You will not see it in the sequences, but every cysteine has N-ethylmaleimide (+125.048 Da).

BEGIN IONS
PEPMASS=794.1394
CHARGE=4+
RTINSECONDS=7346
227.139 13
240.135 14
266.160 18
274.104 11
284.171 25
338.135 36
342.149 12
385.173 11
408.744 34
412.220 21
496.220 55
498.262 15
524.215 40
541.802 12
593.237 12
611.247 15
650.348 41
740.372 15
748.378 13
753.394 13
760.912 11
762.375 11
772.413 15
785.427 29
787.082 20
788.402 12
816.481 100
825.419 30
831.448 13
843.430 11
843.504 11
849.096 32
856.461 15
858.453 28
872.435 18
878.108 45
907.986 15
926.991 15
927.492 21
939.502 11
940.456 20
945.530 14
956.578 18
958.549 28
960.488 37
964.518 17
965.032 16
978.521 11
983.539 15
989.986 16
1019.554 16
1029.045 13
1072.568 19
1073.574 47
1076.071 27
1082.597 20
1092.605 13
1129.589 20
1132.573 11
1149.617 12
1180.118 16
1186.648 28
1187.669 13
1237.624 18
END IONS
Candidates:
  EPEWSADTNSEIVHLTSQGFEPALK[+8.0142]DEK[+8.0142]: 99%
PTMs: a heavy SILAC label on K25 and a heavy SILAC label on K28; Elemental formula: C126[13C]12H209N31[15N]4O50; Calculated monoisotopic mass: 3172.5172 Da; Matched intensity: 45%; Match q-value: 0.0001; Order taken from the database: E1-W4, H14-Q18, P22-D26, E27-K28
Matched peaks: 816.481 is y7, 878.108 is y24^3+, 524.215 is b4-H2O, 338.135 is b3-H2O, 408.744 is y7^2+, 849.096 is y23^3+, 825.419 is y22^3+, 858.453 is y15^2+, 284.171 is y2, 1129.589 is y20^2+, 787.082 is y21^3+, 1072.568 is y19^2+, 266.160 is y2-H2O, 1237.624 is y22^2+, 964.518 is y17^2+, 1180.118 is y21^2+, 611.247 is b5-H2O, 907.986 is y16^2+, 945.530 is y8, 1029.045 is y18^2+, 753.394 is y20^3+, 1092.605 is y9, 1149.617 is y10, 274.104 is internal-SAD

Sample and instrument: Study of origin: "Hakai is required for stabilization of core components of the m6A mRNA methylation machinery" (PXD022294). In terms of species, the sample is from Drosophila melanogaster. Sample conditions: strain: S2R+; material: cells; silac mix: Hakai knockdown (heavy) vs lacZ control knockdown (light), forward. Digestion: trypsin. The spectra come from Q Exactive Plus, and fragmentation was by HCD.